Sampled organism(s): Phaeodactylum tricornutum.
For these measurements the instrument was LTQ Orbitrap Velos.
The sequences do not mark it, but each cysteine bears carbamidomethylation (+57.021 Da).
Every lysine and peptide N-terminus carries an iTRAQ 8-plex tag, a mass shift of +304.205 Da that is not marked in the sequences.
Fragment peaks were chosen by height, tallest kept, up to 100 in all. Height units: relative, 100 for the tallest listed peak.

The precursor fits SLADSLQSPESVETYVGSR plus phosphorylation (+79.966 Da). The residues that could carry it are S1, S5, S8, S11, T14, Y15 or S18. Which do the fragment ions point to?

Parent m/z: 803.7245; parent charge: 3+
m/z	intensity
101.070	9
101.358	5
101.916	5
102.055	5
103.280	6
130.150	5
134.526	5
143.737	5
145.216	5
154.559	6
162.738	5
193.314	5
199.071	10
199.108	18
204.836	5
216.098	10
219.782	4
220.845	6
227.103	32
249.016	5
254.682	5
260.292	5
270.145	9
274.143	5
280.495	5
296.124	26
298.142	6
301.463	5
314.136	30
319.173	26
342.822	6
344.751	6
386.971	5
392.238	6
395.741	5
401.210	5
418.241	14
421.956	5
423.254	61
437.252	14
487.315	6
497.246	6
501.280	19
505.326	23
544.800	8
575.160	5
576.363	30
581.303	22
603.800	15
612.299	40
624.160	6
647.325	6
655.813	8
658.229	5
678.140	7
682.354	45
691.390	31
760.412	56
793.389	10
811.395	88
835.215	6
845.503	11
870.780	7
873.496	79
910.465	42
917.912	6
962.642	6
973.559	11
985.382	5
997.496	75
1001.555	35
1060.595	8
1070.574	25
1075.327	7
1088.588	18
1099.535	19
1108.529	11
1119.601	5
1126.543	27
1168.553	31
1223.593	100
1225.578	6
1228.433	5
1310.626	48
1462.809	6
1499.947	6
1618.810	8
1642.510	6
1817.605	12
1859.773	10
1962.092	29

Site: S5. Peptide: SLADS[Phospho]LQSPESVETYVGSR. On the basis of y12 2+ at 655.813, b7 at 1099.535 and y12 at 1310.626, the site that fits is S5, not S8. The site that agrees with b2 at 505.326, b3 at 576.363 and b4 at 691.390 is S5 and not S1. A modification at S5 accounts for y9 at 997.496, y11 at 1223.593 and y12 at 1310.626, whereas one at S11 does not.

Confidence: 99%
Peaks accounted for: 1223.593 = y11 | 811.395 = y7 | 873.496 = b6-H3PO4 | 997.496 = y9 | 760.412 = b5-H3PO4 | 1310.626 = y12 | 682.354 = y6 | 910.465 = y8 | 612.299 = y11 2+ | 1001.555 = b7-H3PO4 | 227.103 = int PE | 1168.553 = b8-H2O | 691.390 = b4 | 576.363 = b3 | 314.136 = int SPE | 1126.543 = y10 | 319.173 = y3 | 296.124 = int SPE-H2O | 505.326 = b2 | 581.303 = y5 | 1099.535 = b7 | 1088.588 = b8-H3PO4 | 199.108 = int PE-CO | 418.241 = y4 | 1108.529 = y10-H2O | 216.098 = int QS | 793.389 = y7-H2O | 101.070 = immonium Q | 655.813 = y12 2+ | 487.315 = b2-H2O | 102.055 = immonium E | 401.210 = y4-NH3